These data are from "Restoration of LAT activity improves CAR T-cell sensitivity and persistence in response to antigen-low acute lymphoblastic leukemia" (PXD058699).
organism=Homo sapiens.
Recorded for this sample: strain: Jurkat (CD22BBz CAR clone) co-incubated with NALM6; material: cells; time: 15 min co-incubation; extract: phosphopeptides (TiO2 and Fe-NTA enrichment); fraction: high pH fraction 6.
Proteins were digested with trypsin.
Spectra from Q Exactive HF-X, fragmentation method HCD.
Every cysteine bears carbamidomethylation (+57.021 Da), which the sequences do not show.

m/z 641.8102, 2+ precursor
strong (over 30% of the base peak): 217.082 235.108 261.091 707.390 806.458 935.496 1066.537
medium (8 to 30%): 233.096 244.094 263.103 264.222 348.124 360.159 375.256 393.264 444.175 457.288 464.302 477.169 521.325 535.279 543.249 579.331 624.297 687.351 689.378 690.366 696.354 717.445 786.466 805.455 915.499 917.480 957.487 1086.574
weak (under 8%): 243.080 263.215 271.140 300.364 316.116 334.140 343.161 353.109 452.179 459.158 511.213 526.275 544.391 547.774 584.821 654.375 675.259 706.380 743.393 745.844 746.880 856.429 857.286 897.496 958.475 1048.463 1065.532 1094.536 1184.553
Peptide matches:
* SEMEVQDAELK(+4.03) (confident, 99%)
PTMs: a SILAC label on K11
Calculated mass: 1281.6060 Da
Precursor error: -0.1 ppm
Matched intensity: 60%
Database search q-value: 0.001
From protein: Proliferation-associated protein 2G4 (PA2G4, Q9UQ80)
Position in protein: 345-355
Species: Homo sapiens
Annotation: 264.222 is y(2), 393.264 is y(3), 464.302 is y(4), 579.331 is y(5), 707.390 is y(6), 806.458 is y(7), 935.496 is y(8), 1066.537 is y(9), 217.082 is b(2), 348.124 is b(3), 477.169 is b(4), 375.256 is y(3)-H2O, 689.378 is y(6)-H2O, 690.366 is y(6)-NH3, 917.480 is y(8)-H2O, 459.158 is b(4)-H2O, 233.096 is EM-CO internal, 243.080 is EM-H2O internal, 244.094 is QD internal, 261.091 is EM internal, 316.116 is DAE internal, 343.161 is VQD internal, 360.159 is MEV internal, 444.175 is QDAE internal